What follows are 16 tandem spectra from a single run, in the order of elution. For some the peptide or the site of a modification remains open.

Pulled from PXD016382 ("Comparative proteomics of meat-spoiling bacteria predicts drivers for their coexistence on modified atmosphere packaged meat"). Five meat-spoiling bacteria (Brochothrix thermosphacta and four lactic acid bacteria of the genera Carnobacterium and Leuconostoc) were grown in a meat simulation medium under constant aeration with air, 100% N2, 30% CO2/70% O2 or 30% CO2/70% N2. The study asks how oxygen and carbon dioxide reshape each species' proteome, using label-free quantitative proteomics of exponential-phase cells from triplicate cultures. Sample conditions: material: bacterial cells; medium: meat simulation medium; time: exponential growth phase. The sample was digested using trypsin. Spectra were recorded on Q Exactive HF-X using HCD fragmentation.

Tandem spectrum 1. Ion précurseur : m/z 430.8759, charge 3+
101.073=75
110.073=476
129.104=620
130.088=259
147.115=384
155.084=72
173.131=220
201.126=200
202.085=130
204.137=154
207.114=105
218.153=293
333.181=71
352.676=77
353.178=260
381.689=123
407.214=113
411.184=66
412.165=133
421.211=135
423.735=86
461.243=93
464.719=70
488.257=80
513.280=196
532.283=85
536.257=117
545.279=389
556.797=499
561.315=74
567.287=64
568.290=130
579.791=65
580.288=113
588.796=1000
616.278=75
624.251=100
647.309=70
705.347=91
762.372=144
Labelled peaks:
Imm-H 110.073
y3 407.214
y4 536.257
b5-18 624.251
Top hit: M(+15.99)TQHQIEMTR
Match probability: 45%
Also possible: MTQHQIEM(+15.99)TR (15%)
The fragments leave the site open.

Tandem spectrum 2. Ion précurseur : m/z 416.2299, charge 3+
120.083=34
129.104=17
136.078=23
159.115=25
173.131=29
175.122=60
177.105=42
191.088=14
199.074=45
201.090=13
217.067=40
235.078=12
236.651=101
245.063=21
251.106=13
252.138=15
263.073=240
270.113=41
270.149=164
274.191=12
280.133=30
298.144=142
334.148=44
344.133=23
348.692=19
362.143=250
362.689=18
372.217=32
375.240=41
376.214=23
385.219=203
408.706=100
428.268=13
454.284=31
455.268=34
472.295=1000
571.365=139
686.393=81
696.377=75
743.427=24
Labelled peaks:
Imm-F 120.083
a2 177.105
y6(2+) 372.217
y6 743.427
Top hit: GFEAVPTQNRK
Match probability: 45%

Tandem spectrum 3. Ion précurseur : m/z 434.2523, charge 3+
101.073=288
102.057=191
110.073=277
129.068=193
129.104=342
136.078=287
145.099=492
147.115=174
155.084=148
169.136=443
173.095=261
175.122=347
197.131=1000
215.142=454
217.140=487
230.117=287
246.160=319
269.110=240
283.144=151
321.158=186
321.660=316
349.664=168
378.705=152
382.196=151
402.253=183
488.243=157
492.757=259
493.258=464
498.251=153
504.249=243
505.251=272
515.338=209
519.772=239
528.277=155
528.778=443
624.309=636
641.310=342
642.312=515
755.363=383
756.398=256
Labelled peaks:
a2 145.099
b2-18 155.084
b2 173.095
y1 175.122
y3 402.253
y4 515.338
Top hit: TAEQDKIIVQR
Match probability: 90%

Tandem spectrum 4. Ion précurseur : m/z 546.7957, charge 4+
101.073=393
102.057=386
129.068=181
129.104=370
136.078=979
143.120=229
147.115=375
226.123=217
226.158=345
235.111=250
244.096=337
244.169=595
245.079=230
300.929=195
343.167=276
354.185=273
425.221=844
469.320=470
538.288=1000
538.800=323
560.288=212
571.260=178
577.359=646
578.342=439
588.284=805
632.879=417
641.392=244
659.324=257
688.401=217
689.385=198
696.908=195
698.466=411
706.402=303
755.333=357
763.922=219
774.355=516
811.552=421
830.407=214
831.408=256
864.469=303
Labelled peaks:
Imm-Q 101.073
Imm-E 102.057
y1-18 129.104
Imm-Y 136.078
y1 147.115
PQ internal 226.123
y2-18 226.158
YA internal 235.111
NE internal 244.096
y2 244.169
DE internal 245.079
NEV internal 343.167
PQQ internal 354.185
b4 425.221
y4 469.320
a5 560.288
b5-17 571.260
y10(2+) 577.359
b5 588.284
y11-17(2+) 632.879
y11(2+) 641.392
b6 659.324
y12-18(2+) 696.908
y6 698.466
b7 774.355
y7 811.552
Top hit: APQQYADEQNEVITKPKPK
Match probability: 99%

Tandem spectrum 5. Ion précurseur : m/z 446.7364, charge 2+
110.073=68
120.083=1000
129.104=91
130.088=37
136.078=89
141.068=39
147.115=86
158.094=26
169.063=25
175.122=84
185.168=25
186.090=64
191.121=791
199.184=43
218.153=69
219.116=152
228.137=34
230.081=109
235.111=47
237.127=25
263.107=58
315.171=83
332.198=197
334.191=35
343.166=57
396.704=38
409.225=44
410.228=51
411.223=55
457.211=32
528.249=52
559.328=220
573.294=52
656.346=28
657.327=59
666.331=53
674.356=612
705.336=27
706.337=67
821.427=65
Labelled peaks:
Imm-F 120.083
y1-18 129.104
y1-17 130.088
y1 147.115
NA-28 internal 158.094
NA internal 186.090
a2 191.121
y2 218.153
b2 219.116
NI internal 228.137
DN internal 230.081
FD-28 internal 235.111
FD internal 263.107
y3-17 315.171
y3 332.198
DNI internal 343.166
DNIN internal 457.211
y5 559.328
y6-18 656.346
y6-17 657.327
y6 674.356
y7 821.427
Top hit: AFDNINAK
Match probability: 99%

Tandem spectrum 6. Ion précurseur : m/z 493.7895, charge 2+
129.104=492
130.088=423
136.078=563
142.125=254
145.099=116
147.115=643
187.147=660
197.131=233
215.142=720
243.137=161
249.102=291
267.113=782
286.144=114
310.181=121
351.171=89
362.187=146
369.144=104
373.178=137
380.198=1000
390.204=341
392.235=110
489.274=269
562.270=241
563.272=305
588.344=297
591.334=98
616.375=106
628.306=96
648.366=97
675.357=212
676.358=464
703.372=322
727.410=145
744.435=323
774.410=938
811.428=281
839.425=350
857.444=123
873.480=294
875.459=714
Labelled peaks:
y1-18 129.104
y1-17 130.088
y1 147.115
a2 215.142
b2 243.137
y5 616.375
b5 628.306
y6-17 727.410
y6 744.435
y7 873.480
Top hit: IEQEQLVK
Match probability: 99%

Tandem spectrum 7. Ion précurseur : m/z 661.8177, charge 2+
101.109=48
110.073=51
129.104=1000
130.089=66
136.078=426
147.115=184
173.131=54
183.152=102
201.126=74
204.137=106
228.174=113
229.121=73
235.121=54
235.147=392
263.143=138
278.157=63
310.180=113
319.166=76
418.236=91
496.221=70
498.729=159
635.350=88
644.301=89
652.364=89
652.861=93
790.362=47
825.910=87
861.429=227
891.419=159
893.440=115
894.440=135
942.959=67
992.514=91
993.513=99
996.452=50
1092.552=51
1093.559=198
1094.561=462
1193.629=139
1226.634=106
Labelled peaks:
y6 790.362
y7 891.419
Top hit: SSSGLTDEEIER
Match probability: 60%

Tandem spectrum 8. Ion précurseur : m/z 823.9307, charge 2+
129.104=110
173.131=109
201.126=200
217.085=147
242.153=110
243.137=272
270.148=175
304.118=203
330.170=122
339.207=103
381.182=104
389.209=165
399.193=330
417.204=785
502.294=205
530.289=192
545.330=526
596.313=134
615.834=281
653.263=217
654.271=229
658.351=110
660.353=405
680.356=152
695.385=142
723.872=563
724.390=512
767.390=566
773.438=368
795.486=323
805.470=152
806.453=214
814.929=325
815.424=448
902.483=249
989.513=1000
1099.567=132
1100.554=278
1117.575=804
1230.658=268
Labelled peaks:
y1-18 129.104
a2 173.131
b2 201.126
SE internal 217.085
IQ internal 242.153
EI internal 243.137
b3-18 270.148
SSE internal 304.118
SEI internal 330.170
a4 389.209
b4-18 399.193
b4 417.204
a5 502.294
b5 530.289
y10(2+) 615.834
b6 658.351
y5 660.353
y11(2+) 680.356
y12(2+) 723.872
y13(2+) 767.390
y6 773.438
p-18(2+) 814.929
p-17(2+) 815.424
y7 902.483
y8 989.513
y9-18 1099.567
y9-17 1100.554
y9 1117.575
y10 1230.658
Top hit: ISSEIQSEIDQNRK
Match probability: 99%

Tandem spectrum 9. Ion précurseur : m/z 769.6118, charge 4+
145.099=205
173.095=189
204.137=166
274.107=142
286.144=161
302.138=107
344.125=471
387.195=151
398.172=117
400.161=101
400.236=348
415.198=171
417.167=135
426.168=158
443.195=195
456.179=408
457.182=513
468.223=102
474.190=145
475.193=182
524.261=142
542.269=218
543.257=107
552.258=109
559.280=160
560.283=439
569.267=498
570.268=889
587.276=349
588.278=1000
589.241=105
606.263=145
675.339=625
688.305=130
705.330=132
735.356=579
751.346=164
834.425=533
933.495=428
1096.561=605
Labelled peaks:
a2 145.099
b2 173.095
b3 302.138
y4 400.236
Top hit: TAEMIAEVRPEHYQGNVDEEETM(+15.99)PGAR
Match probability: 40%
Also possible: TAEM(+15.99)IAEVRPEHYQGNVDEEETMPGAR (15%)
The fragments leave the site open.

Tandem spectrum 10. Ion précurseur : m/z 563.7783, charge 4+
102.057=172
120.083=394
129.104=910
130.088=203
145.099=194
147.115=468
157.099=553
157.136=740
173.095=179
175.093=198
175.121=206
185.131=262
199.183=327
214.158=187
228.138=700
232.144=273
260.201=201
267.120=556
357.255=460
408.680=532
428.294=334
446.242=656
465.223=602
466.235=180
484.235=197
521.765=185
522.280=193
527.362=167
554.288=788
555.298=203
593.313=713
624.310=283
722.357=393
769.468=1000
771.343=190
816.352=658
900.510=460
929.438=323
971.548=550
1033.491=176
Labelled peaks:
Imm-E 102.057
a2 157.136
y1 175.121
b2 185.131
y2 232.144
y8(2+) 408.680
y9(2+) 465.223
y4 484.235
y10(2+) 521.765
y8 816.352
y9 929.438
Top hit: AIVAHC(+57.02)EDNSLILGGSMHDGR
Match probability: 90%
Probable co-eluting peptide: GVAMGNAVAPLK, 2+, precursor 564.32. Ions: y1 147.115, b2 157.099, b3 228.138, y2 260.201, y3 357.255, y4 428.294, y5 527.362, y8 769.468, y9 900.510, y10 971.548

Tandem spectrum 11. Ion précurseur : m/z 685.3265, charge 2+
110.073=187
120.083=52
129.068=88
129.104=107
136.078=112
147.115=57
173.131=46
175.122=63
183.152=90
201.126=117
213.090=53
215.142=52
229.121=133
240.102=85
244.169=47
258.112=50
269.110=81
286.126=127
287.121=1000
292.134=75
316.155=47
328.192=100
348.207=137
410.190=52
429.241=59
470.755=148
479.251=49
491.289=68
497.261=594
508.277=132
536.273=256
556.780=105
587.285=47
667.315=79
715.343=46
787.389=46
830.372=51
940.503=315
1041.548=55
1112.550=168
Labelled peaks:
y1-18 129.104
y1 147.115
b2-18 240.102
y2 244.169
b2 258.112
y9(2+) 556.780
y6 787.389
y9 1112.550
Top hit: EQPDLNWENPK
Match probability: 90%

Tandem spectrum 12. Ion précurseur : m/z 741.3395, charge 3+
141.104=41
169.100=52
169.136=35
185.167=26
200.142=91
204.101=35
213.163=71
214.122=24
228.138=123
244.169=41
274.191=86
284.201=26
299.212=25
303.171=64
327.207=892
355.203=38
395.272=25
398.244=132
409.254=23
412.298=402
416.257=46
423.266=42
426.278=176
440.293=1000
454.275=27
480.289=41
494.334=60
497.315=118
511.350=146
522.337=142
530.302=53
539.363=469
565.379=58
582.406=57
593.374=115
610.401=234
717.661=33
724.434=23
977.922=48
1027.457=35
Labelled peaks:
a2 141.104
b2 169.100
y2 244.169
y18(2+) 977.922
y19(2+) 1027.457
Top hit: APVDASEVHGETGMDGYDFPK
Match probability: 60%

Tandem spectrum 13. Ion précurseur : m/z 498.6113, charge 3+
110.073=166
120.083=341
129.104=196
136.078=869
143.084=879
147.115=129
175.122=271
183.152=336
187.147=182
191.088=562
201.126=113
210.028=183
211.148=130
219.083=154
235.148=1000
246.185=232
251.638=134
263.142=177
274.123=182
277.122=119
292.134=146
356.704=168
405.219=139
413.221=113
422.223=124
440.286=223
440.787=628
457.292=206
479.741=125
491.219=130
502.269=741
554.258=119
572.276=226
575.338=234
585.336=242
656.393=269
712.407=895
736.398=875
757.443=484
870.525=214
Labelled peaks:
y1 175.122
y4(2+) 251.638
y6(2+) 356.704
y3 405.219
y4 502.269
b7 572.276
y6 712.407
Top hit: AGAEVSGPIPLPTER
Match probability: 90%

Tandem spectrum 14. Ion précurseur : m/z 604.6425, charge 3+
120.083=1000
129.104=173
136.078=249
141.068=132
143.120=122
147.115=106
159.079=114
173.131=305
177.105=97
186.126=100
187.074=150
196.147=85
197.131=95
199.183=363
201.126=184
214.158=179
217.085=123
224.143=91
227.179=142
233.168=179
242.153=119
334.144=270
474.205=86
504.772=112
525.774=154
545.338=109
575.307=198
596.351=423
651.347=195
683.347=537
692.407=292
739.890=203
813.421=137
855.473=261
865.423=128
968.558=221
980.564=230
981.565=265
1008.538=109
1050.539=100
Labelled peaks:
Imm-F 120.083
a2 159.079
b2 187.074
b3 334.144
y9(2+) 525.774
y10(2+) 575.307
y12-64(2+) 651.347
y12(2+) 683.347
y13(2+) 739.890
y14(2+) 813.421
y7 865.423
y9 1050.539
Top hit: ADFLSEVGKETEM(+15.99)LAR
Match probability: 90%
Probable co-eluting peptide: QLLYFVEVAK, 2+, precursor 605.36. Ions: y1 147.115, b2 242.153, y5 545.338, y6 692.407, y7 855.473, y8 968.558

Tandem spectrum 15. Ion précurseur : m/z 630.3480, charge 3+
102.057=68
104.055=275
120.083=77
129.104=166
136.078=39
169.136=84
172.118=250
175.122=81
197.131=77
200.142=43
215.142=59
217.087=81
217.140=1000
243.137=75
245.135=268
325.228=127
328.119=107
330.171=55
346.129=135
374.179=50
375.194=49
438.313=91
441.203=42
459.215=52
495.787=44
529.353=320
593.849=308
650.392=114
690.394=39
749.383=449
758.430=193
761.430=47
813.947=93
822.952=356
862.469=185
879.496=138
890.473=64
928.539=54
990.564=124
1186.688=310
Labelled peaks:
Imm-E 102.057
Imm-M 104.055
Imm-Y 136.078
PV-28 internal 169.136
y1 175.122
PV internal 197.131
LE-28 internal 215.142
a2 217.140
LE internal 243.137
b2 245.135
PVK internal 325.228
ESE-18 internal 328.119
LES internal 330.171
ESE internal 346.129
b3 374.179
y5(2+) 375.194
LPVK internal 438.313
LESE internal 459.215
y7(2+) 495.787
y9(2+) 593.849
y10(2+) 650.392
y5 749.383
y12(2+) 758.430
y13-18(2+) 813.947
y13(2+) 822.952
y6 862.469
y14(2+) 879.496
y7 990.564
y9 1186.688
Top hit: MLESELPVKLPQWYR
Match probability: 99%

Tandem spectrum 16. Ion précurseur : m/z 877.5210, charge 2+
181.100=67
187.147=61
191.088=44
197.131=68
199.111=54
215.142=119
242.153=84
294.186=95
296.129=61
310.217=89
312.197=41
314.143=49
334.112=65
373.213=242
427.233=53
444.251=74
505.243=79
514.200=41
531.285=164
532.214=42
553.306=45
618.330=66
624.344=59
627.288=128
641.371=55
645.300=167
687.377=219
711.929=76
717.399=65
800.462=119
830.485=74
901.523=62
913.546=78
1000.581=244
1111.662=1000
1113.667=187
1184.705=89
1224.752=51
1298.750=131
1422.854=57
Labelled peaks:
a2 187.147
b2-18 197.131
b2 215.142
LQ internal 242.153
b3-18 310.217
y3 373.213
LQNA internal 427.233
y4 444.251
y5 531.285
b5-17 553.306
b6-17 624.344
b6 641.371
y7 687.377
y8 800.462
y9 913.546
y10 1000.581
y11 1113.667
y12 1184.705
y13 1298.750
Top hit: ITLQNALSLIGVSAPEK
Match probability: 99%